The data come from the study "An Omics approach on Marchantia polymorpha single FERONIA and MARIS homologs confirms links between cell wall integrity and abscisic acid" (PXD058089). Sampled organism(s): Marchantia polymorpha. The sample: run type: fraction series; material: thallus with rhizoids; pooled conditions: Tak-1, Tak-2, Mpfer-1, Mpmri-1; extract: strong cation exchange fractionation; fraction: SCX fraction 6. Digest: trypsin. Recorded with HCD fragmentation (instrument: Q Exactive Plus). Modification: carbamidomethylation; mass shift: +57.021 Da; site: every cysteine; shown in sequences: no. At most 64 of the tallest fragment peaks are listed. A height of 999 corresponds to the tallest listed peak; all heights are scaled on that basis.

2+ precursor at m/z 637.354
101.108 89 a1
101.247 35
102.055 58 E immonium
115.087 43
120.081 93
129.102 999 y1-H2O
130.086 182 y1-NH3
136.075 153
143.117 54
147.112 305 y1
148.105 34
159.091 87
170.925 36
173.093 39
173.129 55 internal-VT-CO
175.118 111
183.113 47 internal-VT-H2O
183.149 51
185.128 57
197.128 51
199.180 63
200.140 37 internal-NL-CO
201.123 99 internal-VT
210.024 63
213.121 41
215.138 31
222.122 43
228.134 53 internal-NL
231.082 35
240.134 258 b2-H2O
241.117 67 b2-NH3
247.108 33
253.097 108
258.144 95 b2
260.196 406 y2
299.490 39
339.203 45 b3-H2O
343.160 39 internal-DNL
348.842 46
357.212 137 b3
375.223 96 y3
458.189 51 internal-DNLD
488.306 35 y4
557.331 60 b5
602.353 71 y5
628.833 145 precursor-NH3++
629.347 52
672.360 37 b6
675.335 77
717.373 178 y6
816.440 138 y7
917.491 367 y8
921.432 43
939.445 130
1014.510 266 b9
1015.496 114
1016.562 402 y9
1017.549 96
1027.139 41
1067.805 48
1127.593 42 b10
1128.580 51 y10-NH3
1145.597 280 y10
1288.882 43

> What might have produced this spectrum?
KEVTVDNLDLK (confidence 99%)

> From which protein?
Protein phosphatase (AXG93_4225s1020, A0A176WRR0), residues 204 to 214.

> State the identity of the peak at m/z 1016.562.
m/z 1016.562: y9, the last 9 residues (VTVDNLDLK), charge 1+.

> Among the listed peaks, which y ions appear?
y1, y2, y3, y4, y5, y6, y7, y8, y9 and y10.